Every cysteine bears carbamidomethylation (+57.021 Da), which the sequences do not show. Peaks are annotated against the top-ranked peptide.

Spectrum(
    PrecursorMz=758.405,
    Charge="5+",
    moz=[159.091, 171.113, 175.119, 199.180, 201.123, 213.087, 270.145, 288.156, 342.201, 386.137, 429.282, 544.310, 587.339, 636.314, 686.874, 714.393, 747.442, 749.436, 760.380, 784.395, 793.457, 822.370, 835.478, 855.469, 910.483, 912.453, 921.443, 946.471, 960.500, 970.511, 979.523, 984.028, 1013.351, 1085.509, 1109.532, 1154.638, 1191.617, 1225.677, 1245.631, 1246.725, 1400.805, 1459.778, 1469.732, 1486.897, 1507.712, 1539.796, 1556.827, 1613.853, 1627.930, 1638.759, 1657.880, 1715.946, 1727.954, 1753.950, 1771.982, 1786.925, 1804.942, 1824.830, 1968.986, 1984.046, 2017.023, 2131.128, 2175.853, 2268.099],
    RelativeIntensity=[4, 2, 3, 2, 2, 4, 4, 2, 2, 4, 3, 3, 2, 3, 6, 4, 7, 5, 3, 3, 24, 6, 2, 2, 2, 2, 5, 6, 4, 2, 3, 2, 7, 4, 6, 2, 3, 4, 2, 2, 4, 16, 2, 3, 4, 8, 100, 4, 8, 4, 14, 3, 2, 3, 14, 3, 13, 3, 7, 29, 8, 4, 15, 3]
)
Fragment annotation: y1 = 175.119, y6 = 714.393, y10 = 1154.638, y11 = 1225.677, y12++ = 686.874, y13 = 1459.778, y14 = 1556.827, y15 = 1657.880, y16 = 1804.942, y18 = 2017.023, b7 = 793.457, b11 = 1246.725, b13 = 1400.805, b15 = 1627.930, b17 = 1771.982, b19 = 1984.046, b20 = 2131.128, y8-NH3 = 910.483, y14-NH3 = 1539.796, y16-H2O = 1786.925, b19-NH3++ = 984.028, a2 = 171.113, int. DP = 213.087
What it could be:
1) TPLRPLDPSRLPGINSGPDFTPSFANLGRPTLNNR (highly likely)
Mods: none
Chemical formula: C167H267N51O50
Theoretical neutral mass: 3786.9918 Da
Backbone bonds with an ion: 14 of 34
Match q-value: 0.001
Measured neutral mass: 3786.989 Da

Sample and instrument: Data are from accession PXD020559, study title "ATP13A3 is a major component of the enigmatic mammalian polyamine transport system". Organism: Cricetulus griseus. Conditions of this sample: strain: CHO cells; material: cells; extract: membrane fraction. Digestion protease: trypsin. Instrument of acquisition: Q Exactive HF. Note that fragments of known charge are reported as if singly charged.